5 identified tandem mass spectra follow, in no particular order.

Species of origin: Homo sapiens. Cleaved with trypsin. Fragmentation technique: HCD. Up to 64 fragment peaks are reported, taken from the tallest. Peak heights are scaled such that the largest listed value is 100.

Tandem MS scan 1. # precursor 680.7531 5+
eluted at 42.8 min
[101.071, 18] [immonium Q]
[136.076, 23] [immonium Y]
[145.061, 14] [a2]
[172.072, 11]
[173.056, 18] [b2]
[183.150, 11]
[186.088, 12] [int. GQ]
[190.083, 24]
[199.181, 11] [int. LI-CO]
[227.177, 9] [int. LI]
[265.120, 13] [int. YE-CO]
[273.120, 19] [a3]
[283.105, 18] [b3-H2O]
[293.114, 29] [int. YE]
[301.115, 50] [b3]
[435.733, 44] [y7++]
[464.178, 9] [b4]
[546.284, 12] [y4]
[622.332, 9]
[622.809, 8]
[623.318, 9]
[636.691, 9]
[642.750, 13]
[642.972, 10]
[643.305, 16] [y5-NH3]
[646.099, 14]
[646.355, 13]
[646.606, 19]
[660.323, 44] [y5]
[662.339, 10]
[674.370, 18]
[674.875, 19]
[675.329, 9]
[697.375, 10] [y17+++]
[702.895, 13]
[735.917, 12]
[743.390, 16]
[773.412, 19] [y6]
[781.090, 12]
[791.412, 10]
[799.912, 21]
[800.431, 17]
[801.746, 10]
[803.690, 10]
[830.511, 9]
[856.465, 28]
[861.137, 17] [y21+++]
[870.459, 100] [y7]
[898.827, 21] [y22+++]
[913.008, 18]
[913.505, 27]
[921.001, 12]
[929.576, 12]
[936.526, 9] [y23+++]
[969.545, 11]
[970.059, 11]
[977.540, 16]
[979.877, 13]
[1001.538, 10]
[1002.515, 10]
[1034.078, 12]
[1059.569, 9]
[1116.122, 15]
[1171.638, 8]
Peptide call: N[Deamidated]GQYELIIQLHEKEQHVQDIIPINSHFR (prob. 0.85)
Mass error: -2.4 ppm; Protein: Inositol polyphosphate 5-phosphatase OCRL (OCRL, Q01968)

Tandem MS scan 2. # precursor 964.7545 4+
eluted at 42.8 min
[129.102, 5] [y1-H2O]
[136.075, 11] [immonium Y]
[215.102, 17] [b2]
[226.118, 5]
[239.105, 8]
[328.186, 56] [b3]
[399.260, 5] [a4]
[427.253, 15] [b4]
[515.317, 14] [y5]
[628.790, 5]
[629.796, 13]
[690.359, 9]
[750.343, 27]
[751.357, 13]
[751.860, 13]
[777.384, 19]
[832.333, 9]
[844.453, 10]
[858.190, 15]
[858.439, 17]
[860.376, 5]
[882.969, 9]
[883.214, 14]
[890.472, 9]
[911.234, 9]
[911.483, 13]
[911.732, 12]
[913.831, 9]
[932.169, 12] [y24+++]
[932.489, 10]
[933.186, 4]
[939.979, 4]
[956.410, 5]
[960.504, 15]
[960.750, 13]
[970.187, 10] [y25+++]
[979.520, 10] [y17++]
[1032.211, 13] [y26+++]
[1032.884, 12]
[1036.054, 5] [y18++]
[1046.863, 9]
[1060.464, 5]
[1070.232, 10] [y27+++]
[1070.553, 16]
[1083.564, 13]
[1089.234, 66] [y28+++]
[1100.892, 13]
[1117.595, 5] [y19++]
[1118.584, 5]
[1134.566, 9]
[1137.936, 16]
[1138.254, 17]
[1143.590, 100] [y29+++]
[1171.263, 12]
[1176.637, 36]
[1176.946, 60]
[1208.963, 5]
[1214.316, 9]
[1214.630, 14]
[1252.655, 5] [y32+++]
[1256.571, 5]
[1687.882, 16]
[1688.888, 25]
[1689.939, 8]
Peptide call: VDIVYGNWNGPHRLYLQMSTHGKVRFRDIASPK with an M+1 precursor (prob. 0.85); alternatively VDIVYGNWN[Deamidated]GPHRLYLQMSTHGKVRFRDIASPK (prob. 0.05)
Protein: Cartilage acidic protein 1 (CRTAC1, Q9NQ79)

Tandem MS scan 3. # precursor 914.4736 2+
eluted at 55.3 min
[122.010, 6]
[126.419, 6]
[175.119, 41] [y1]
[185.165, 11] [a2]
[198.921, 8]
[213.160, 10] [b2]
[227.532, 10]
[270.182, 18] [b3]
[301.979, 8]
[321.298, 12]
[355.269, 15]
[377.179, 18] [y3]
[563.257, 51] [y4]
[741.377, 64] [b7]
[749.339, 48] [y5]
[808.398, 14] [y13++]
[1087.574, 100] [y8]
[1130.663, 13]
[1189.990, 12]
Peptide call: VLGLNEDPLKWWSDR (prob. 0.99)
Mass error: +0.6 ppm; Protein: E3 SUMO-protein ligase ZBED1 (ZBED1, O96006)

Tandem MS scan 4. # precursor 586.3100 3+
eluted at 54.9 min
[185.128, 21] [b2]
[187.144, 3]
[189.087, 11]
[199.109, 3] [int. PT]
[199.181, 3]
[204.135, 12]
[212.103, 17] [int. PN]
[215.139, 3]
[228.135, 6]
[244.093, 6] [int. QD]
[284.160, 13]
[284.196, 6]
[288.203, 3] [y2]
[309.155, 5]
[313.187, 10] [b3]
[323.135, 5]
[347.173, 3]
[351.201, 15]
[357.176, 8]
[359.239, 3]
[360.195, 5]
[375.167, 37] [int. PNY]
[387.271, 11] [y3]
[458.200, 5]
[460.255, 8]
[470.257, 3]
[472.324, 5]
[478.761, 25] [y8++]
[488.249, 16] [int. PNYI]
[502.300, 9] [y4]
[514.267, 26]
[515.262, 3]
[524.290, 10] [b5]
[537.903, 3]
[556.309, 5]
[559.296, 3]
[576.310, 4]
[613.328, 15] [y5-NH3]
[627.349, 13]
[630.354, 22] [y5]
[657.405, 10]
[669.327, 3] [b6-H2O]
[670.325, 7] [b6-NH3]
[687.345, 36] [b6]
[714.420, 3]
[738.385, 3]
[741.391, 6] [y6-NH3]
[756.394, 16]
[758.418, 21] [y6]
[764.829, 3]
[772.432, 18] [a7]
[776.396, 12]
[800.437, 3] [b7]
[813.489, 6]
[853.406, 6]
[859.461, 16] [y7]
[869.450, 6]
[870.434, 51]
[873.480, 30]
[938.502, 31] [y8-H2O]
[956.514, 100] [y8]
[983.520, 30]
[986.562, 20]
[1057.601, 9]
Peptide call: IAQPNYIPTQQDVLR with an M+1 precursor (prob. 0.90)
Protein: Guanine nucleotide-binding protein G(i) subunit alpha-1 (GNAI1, P63096)

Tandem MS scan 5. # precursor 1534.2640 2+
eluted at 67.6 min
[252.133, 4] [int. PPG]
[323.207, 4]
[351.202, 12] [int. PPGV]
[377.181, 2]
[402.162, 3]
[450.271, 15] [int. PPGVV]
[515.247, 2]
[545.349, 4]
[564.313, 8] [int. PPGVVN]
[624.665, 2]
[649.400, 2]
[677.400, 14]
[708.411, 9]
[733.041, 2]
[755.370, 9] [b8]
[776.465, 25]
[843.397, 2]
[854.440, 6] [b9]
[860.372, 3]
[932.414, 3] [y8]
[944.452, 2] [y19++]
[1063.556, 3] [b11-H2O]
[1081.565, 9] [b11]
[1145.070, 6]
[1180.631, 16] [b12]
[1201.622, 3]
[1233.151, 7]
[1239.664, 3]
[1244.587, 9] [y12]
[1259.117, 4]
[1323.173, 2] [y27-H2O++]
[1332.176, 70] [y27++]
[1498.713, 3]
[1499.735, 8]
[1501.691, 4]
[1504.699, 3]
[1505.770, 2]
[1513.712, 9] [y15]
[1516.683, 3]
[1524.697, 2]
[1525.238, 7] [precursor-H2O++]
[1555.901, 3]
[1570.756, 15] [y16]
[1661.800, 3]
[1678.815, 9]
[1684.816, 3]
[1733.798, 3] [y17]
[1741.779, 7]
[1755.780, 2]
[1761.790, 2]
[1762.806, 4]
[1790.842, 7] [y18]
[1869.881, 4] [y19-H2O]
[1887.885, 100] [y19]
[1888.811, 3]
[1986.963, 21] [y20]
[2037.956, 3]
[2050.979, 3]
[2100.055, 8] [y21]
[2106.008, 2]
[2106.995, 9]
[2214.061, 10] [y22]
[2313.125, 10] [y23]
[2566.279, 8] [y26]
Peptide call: EAGFPPGVVNIVPGYGPTAGAAISSHMDIDK (prob. 0.90)
Mass error: +0.4 ppm; Protein: Aldehyde dehydrogenase 1A1 (ALDH1A1, P00352)